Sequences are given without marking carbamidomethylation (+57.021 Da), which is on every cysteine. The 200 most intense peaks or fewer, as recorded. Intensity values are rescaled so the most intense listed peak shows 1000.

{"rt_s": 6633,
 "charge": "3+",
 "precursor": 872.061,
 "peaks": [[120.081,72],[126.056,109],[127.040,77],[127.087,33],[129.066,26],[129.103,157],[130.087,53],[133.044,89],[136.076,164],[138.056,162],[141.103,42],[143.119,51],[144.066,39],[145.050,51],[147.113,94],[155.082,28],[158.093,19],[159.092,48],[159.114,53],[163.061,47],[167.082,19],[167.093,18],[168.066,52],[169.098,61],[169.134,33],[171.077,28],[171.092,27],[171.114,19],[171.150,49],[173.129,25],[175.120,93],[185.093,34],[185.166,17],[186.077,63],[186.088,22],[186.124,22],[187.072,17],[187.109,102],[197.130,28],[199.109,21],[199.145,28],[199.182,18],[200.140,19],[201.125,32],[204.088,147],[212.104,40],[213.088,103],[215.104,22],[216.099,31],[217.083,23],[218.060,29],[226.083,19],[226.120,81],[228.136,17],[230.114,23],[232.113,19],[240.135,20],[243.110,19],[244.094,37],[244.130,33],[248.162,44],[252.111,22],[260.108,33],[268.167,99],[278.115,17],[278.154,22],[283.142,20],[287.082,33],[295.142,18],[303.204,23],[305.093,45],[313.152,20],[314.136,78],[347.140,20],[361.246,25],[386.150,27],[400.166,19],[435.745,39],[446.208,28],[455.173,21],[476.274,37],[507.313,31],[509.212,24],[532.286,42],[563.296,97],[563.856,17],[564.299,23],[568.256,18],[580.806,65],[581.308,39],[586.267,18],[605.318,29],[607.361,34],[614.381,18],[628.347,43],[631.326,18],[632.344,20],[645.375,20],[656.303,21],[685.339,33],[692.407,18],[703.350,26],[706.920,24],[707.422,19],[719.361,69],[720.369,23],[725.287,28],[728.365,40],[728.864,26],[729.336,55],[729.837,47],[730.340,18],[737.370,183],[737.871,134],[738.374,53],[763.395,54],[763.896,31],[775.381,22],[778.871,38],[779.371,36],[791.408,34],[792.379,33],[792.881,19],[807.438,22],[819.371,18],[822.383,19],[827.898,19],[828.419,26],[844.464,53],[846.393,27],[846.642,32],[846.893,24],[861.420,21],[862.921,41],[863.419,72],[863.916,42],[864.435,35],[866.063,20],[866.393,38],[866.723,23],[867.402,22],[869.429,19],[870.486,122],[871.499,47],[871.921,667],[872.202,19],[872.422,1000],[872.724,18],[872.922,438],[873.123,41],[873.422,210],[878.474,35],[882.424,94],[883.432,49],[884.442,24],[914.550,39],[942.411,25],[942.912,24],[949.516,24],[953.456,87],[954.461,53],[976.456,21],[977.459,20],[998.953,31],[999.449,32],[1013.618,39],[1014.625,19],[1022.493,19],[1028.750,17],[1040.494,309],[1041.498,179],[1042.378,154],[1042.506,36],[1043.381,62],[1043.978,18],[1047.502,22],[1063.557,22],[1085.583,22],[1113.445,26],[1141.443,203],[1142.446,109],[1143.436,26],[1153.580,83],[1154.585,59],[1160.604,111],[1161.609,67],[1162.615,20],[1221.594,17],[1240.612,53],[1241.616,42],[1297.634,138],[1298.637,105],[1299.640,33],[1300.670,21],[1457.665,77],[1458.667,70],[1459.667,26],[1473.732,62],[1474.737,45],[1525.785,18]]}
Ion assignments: 1141.443 is b10; 737.370 is y14^2; 129.103 is y1-H2O; 1042.378 is b9; 737.871 is y14^2 13C; 1160.604 is y11; 1142.446 is b10 13C; 147.113 is y1; 1161.609 is y11 13C; 580.806 is y11^2; 1043.381 is b9 13C; 1473.732 is y14; 738.374 is y14^2 13C2; 130.087 is y1-NH3; 1474.737 is y14 13C; 728.365 is y14-H2O^2; 581.308 is y11^2 13C; 866.393 is prec-NH3^3; 878.474 is y8; 725.287 is b6; 728.864 is y14-H2O^2 13C; 1113.445 is a10; 509.212 is b4; 949.516 is y9; 866.723 is prec-NH3^3 13C; 1063.557 is y10; 278.154 is y2; 807.438 is y7; 252.111 is b2; 455.173 is b8-H2O^2; 866.063 is prec-H2O^3; 1162.615 is y11 13C2; 631.326 is y12^2; 692.407 is y6
Likeliest peptide: HNQETDSDDVPDTPNAADTSLLMK
Confidence in the match: 90%
Elemental formula: C106H168N30O45S | Matched intensity: 18% | From protein: RNA helicase (101746250, A0A8R2AN10) | Location: 27-50 | Measured neutral mass: 2613.161 Da
Likely co-fragmented peptide: VSVCGSISAYNEDLTK (2+), giving 187.109 is b2; 248.162 is y2; 361.246 is y3; 446.208 is b4; 476.274 is y4; 605.318 is y5; 703.350 is b7; 719.361 is y6; 861.420 is b9; 882.424 is y7; 953.456 is y8; 1040.494 is y9; 1153.580 is y10; 1240.612 is y11; 1297.634 is y12; 1457.665 is y13

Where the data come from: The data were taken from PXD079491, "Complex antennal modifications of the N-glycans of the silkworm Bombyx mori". The sample is from Bombyx mori. Conditions of this sample: extract: HILIC glycopeptide enrichment, trypsin in-solution digest. Enzymatic digestion was performed using trypsin. Instrument used: Q Exactive HF. Fragmentation used: HCD.